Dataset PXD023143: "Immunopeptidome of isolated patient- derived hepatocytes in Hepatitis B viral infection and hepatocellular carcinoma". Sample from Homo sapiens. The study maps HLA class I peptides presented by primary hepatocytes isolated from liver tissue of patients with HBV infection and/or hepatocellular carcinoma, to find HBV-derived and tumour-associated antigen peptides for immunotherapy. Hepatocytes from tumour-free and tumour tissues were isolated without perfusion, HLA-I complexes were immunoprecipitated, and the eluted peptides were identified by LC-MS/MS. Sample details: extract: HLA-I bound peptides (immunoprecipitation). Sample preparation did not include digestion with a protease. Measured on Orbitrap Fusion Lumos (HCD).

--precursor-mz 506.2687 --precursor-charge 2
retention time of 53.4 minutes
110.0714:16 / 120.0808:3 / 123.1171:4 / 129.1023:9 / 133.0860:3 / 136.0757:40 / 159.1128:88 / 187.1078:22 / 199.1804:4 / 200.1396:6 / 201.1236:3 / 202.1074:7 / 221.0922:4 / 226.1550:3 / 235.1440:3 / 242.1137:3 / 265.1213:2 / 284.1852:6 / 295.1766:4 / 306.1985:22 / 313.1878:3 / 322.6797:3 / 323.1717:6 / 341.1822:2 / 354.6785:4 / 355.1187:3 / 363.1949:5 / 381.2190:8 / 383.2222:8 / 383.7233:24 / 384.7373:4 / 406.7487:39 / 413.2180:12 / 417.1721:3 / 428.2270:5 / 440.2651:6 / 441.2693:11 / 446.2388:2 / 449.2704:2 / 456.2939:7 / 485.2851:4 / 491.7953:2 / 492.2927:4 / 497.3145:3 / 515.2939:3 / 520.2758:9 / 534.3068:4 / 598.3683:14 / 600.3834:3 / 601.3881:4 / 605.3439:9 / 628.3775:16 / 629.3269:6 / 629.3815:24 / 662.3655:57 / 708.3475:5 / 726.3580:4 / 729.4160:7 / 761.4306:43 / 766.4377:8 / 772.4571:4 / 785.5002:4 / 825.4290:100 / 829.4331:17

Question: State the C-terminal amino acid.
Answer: V (valine).

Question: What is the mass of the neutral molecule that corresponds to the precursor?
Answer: 1010.523 Da, found by subtracting 1.00728 from the m/z and multiplying the difference by 2.

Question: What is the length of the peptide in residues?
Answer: It has 9 residues.

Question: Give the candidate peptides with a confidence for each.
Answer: SVYGARLM(ox)V (99%)

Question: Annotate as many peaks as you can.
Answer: y7 = 825.4290 | a2 = 159.1128 | y6 = 662.3655 | y7-CH4SO = 761.4306 | Imm-Y = 136.0757 | b2 = 187.1078 | y6-CH4SO = 598.3683 | y7++ = 413.2180 | y5 = 605.3439 | y7-CH4SO++ = 381.2190 | y6-NH3++ = 323.1717 | y4 = 534.3068 | int. YG = 221.0922 | y2-CH4SO = 201.1236 | y2 = 265.1213